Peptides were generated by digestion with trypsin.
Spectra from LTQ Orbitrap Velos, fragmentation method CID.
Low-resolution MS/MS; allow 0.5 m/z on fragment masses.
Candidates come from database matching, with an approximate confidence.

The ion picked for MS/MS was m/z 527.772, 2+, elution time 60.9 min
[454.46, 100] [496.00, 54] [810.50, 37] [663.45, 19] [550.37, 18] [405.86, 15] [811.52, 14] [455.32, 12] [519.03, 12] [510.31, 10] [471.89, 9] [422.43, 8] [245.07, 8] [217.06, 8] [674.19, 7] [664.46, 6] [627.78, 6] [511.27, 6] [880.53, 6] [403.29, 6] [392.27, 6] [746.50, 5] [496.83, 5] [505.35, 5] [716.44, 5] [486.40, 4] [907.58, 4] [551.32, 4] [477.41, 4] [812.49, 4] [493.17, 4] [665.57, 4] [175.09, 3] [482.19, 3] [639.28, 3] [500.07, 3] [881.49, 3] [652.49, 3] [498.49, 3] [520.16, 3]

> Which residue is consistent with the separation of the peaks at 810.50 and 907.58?
Spacing 97.08 -> proline (P), residue mass 97.05.

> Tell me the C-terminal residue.
Arginine [R].

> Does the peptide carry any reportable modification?
Yes, namely oxidation on M5.

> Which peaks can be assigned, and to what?
175.09 -> y1, 403.29 -> y3, 550.37 -> y4, 663.45 -> y5, 810.50 -> y6, 405.86 -> y6(2+), 907.58 -> y7, 454.46 -> y7(2+), 245.07 -> b2, 392.27 -> b3, 505.35 -> b4, 652.49 -> b5, 880.53 -> b7, 477.41 -> a4, 519.03 -> parent-H2O(2+), 551.32 -> y4 13C, 664.46 -> y5 13C, 811.52 -> y6 13C, 881.49 -> b7 13C

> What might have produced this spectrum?
FPFLM[Oxidation]IDR 99%

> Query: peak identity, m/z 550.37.
Assignment for m/z 550.37: y4, i.e. the last 4 residues (MIDR), charge 1+.